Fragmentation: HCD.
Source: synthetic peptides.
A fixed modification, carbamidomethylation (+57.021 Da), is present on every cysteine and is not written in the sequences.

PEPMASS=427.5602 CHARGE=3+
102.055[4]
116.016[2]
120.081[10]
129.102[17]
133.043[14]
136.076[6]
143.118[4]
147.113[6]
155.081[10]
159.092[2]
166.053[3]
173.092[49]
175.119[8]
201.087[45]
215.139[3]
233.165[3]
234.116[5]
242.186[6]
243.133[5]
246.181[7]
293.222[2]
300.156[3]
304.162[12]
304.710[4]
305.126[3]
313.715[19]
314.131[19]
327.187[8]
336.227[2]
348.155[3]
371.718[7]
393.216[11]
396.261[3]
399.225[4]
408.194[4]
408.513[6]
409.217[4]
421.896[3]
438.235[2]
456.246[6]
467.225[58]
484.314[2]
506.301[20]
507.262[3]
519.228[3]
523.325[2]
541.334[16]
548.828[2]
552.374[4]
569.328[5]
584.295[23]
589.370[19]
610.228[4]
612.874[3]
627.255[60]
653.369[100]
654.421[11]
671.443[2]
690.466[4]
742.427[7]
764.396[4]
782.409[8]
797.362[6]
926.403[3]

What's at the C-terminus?
Arginine, i.e. R.

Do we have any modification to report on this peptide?
No, none to report.

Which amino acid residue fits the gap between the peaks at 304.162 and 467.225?
They sit 163.063 apart, and that matches tyrosine (Y) (residue mass 163.063).

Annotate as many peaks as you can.
175.119 -> y1 +R; 304.162 -> y2 +E; 467.225 -> y3 +Y; 234.116 -> y3^2; 627.255 -> y4 +C; 314.131 -> y4^2; 797.362 -> y6 +GL; 926.403 -> y7 +E; 584.295 -> y9^2 +KL; 242.186 -> b2 +IK; 484.314 -> b4 +LE; 541.334 -> b5 +G; 654.421 -> b6 +L; 610.228 -> y4-17; 305.126 -> y4-18^2; 523.325 -> b5-18; 300.156 -> LEG internal; 102.055 -> imm(E); 133.043 -> imm(C(cam)); 136.076 -> imm(Y)

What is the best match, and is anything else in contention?
IKLEGLCYER
Conf.: 99%
Other candidates: nothing close